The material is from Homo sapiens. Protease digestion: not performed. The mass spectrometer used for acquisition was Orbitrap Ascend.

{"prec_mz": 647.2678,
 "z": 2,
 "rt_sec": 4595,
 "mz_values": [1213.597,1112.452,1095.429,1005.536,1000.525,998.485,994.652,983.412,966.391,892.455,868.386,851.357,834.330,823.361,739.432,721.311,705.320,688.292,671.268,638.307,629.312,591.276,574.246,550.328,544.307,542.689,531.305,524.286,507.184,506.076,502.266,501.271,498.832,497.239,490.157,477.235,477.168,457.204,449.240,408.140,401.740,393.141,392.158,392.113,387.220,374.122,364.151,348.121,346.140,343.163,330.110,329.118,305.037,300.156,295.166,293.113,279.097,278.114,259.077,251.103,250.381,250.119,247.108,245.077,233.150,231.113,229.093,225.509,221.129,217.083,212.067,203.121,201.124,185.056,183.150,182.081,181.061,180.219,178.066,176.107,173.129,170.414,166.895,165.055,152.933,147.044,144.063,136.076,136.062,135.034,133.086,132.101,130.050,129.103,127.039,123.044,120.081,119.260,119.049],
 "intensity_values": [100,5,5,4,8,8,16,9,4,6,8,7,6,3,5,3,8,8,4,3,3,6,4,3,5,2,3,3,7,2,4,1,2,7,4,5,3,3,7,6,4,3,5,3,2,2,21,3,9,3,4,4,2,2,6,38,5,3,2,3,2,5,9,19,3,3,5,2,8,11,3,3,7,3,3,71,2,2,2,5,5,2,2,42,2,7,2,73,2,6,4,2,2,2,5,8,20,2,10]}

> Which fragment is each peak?
182.081	y1 +Y
364.151	b3 +FTD
477.235	b4 +L
591.276	b5 +N
705.320	b6 +N
868.386	b7 +Y
983.412	b8 +D
1112.452	b9 +E
293.113	y2-18
408.140	y3-18
231.113	b2-18
346.140	b3-18
574.246	b5-17
688.292	b6-17
851.357	b7-17
966.391	b8-17
1095.429	b9-17
221.129	a2
449.240	a4
217.083	internal TD
229.093	internal NN
245.077	internal DE
250.119	internal NY-28
251.103	internal YD-28
278.114	internal NY
279.097	internal YD
343.163	internal DLN
392.158	internal NNY
393.141	internal NYD
457.204	internal DLNN
507.184	internal NNYD
120.081	imm F
136.076	imm Y

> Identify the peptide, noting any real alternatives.
FTDLNNYDEY (confidence 0.99)